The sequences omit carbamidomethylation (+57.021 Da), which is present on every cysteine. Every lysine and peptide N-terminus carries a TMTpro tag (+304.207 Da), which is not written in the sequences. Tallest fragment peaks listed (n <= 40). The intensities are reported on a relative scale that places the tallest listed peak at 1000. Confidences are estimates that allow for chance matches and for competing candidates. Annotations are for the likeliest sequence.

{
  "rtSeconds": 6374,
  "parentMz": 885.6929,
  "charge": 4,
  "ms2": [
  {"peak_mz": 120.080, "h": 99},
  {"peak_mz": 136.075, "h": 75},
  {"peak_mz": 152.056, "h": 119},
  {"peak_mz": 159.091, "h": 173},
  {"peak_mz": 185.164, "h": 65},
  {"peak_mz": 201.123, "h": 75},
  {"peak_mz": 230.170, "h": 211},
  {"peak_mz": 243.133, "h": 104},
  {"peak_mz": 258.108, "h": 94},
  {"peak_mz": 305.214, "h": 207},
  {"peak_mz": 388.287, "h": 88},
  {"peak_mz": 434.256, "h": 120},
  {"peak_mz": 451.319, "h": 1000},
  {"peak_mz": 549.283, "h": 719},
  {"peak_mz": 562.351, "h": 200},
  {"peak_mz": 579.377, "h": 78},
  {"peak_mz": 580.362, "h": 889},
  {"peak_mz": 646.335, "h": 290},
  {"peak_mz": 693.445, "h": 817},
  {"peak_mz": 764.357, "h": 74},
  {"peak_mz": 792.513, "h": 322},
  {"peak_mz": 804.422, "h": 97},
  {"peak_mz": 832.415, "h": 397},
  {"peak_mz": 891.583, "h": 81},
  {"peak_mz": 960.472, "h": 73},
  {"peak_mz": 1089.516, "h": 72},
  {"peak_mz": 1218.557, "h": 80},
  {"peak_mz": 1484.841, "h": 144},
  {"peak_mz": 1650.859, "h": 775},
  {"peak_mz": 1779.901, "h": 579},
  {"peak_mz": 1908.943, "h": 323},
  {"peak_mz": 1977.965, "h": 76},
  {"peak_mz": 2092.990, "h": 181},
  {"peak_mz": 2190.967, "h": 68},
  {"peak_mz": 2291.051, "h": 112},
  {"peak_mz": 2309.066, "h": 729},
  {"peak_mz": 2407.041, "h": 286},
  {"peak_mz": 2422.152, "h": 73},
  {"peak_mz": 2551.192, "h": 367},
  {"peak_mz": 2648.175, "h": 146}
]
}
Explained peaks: 451.319 = y1 +K; 580.362 = y2 +E; 693.445 = y3 +L; 792.513 = y4 +V; 891.583 = y5 +V; 434.256 = b1 +E; 549.283 = b2 +D; 646.335 = b3 +P; 832.415 = b4 +W; 960.472 = b5 +Q; 1089.516 = b6 +E; 1218.557 = b7 +E; 1650.859 = b8 +K; 1779.901 = b9 +E; 1908.943 = b10 +E; 2190.967 = b12 +S(ph)D; 2407.041 = b14 +TD; 562.351 = y2-H2O; 1977.965 = b11-H3PO4; 2092.990 = b12-H3PO4; 2309.066 = b14-H3PO4; 2422.152 = b15-H3PO4; 2551.192 = b16-H3PO4; 804.422 = a4; 243.133 = internal LE; 258.108 = internal QE; 159.091 = immonium W; 305.214 = cleaved tag
Sequences that fit: {"EDPWQEEKEES(ph)DTDLEVVLEK": "leaning, 80%", "EDPWQEEKEESDT(ph)DLEVVLEK": "doubtful, 20%"}
Positional isomers that this scan does not fully resolve.
Protein's organism: Mus musculus
Observed mass: 3538.742 Da

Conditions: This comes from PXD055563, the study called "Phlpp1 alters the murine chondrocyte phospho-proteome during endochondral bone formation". Species sampled: Mus musculus. Conditions of this sample: material: chondrocytes; extract: phosphopeptide enriched (Fe-NTA); fraction: 10. Digestion: trypsin. Instrument for these spectra: Orbitrap Fusion Lumos.